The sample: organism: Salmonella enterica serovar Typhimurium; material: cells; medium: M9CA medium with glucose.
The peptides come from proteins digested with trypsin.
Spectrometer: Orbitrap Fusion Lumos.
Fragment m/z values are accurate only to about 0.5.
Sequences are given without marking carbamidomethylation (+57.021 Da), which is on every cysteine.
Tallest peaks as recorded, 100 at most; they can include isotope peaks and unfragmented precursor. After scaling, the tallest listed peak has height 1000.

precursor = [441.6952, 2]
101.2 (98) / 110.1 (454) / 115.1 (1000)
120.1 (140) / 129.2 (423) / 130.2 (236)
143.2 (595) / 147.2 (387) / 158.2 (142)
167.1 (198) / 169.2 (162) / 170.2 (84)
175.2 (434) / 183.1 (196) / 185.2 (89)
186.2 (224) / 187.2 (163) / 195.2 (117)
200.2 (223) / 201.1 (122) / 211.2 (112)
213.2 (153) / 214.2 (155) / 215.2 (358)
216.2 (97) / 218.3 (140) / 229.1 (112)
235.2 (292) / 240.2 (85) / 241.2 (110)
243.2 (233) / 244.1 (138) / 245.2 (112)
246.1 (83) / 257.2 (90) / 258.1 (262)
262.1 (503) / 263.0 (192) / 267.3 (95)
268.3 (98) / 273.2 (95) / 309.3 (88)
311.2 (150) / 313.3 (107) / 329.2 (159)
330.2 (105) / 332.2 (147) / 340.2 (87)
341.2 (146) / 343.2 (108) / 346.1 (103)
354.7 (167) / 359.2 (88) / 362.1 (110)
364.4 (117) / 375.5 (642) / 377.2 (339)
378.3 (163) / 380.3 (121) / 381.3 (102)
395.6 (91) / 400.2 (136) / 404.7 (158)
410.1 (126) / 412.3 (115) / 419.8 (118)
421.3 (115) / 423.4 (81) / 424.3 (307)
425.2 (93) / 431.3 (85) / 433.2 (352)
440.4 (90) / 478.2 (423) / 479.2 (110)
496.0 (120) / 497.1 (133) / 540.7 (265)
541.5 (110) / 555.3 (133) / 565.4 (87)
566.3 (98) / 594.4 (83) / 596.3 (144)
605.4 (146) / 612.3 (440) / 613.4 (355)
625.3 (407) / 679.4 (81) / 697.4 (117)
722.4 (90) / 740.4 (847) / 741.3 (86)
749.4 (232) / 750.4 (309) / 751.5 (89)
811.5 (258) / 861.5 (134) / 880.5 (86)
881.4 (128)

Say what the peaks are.
- a2, 115.1
- Imm-F, 120.1
- y1-18, 129.2
- b2, 143.2
- y1, 147.2
- b3, 258.1
- y2, 262.1
- y3-18, 359.2
- y3, 377.2
- y4, 478.2
- y4 isotope, 479.2
- y5, 625.3
- y6-18, 722.4
- y6, 740.4
- y6 isotope, 741.3
- y7, 811.5

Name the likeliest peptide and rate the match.
#1 AADFTDDK (prob. 99%)

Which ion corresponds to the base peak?
m/z 115.1 is a2: the first 2 residues (AA), charge 1+, minus CO.

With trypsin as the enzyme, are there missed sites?
No missed sites.

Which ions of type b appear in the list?
b2 and b3.